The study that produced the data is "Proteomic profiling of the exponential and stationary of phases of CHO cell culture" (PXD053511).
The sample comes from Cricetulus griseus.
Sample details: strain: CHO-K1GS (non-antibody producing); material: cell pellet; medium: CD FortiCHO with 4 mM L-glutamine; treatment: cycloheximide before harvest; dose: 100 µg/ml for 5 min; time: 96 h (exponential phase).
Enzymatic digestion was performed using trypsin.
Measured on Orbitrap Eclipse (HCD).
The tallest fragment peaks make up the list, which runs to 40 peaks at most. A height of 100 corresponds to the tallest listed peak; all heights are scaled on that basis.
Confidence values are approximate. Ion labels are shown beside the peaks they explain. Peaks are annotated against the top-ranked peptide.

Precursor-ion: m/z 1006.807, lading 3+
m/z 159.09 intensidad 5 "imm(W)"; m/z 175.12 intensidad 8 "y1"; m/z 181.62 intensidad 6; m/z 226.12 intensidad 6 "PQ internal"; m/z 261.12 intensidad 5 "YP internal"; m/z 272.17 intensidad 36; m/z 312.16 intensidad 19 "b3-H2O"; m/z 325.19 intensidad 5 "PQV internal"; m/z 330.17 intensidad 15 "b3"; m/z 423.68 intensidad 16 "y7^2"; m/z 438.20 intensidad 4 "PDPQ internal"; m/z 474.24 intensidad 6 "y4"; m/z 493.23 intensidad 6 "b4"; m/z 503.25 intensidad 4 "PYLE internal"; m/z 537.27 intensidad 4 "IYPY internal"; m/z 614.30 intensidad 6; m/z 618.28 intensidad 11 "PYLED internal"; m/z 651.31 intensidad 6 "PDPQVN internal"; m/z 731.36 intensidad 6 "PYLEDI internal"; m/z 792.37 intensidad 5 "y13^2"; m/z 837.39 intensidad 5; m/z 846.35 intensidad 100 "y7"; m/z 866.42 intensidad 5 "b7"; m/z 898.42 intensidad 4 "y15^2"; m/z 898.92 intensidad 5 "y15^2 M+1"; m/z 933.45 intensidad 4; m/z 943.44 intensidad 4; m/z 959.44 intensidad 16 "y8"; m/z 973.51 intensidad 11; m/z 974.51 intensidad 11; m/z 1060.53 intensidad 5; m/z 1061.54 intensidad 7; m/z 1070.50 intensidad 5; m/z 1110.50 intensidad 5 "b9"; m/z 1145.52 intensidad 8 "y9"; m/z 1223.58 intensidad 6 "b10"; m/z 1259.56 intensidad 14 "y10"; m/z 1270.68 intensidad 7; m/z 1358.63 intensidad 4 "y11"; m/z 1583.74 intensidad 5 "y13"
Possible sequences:
  DTIYPYLEDIPDPQVNWIPC[Carbamidomethyl]DNANR: 0.99
Formula: C134H196N34O44S | Calculated mass: 3017.3865 Da